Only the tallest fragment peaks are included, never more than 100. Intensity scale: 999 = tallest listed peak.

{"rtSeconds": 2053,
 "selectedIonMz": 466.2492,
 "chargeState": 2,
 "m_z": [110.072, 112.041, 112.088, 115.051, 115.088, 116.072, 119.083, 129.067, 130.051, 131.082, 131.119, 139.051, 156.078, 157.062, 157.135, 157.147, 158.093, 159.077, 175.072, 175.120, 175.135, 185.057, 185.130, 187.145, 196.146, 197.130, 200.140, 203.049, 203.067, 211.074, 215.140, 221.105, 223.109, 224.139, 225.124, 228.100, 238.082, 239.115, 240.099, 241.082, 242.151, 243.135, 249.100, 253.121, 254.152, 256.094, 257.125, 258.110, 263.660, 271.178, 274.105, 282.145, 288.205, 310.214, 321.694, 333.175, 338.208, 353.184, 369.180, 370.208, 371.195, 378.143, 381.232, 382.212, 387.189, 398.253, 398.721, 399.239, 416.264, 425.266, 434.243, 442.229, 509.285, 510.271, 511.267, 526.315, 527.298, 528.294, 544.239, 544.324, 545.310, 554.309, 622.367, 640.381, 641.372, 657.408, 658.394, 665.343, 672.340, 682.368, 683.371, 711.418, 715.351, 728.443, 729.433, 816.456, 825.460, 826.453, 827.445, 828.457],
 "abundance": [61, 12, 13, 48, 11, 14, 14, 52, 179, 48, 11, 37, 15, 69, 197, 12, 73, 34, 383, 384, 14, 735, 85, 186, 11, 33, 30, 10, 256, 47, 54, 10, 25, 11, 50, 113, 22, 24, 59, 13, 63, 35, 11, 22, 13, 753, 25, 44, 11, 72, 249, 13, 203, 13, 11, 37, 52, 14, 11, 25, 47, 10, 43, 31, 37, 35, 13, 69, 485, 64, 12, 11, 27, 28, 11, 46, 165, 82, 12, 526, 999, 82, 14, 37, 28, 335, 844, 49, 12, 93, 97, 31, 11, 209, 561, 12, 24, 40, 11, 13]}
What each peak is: 545.310 -> y(4)+; 658.394 -> y(5)+; 256.094 -> b(3)-H2O+; 185.057 -> b(2)-H2O+; 729.433 -> y(6)+; 416.264 -> y(3)+; 175.120 -> y(1)+; 175.072 -> a(2)+; 203.067 -> b(2)+; 274.105 -> b(3)+; 288.205 -> y(2)+; 157.135 -> internal AL-CO; 527.298 -> y(4)-H2O+; 185.130 -> internal AL; 158.093 -> y(1)-NH3+; 271.178 -> y(2)-NH3+; 399.239 -> y(3)-NH3+; 242.151 -> internal QL; 215.140 -> internal LQ[Deamidated]-CO; 131.082 -> internal SA-CO; 371.195 -> internal LQ[Deamidated]Q; 258.110 -> internal Q[Deamidated]Q; 387.189 -> b(4)+; 243.135 -> internal LQ[Deamidated]; 398.253 -> y(3)-H2O+; 159.077 -> internal SA; 641.372 -> y(5)-NH3+; 112.088 -> imm. R-NH3; 816.456 -> y(7)+; 369.180 -> b(4)-H2O+; 442.229 -> internal ALQ[Deamidated]Q
Call: DSALQ[Deamidated]QLR (prob. 0.99)
Modified residues: deamidation on Q5
Chemical formula: C38H66N12O15
Theoretical neutral mass: 930.4771 Da
Precursor mass error: +7.3 ppm
Explained intensity: 67%
Backbone bonds with an ion: 7 of 7
Protein: Centrosomal protein of 85 kDa (CEP85, Q6P2H3)
Location: 622-629
Protein's organism: Homo sapiens

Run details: Sample from Homo sapiens. Digestion of the proteins employed trypsin. How were the ions fragmented? By HCD.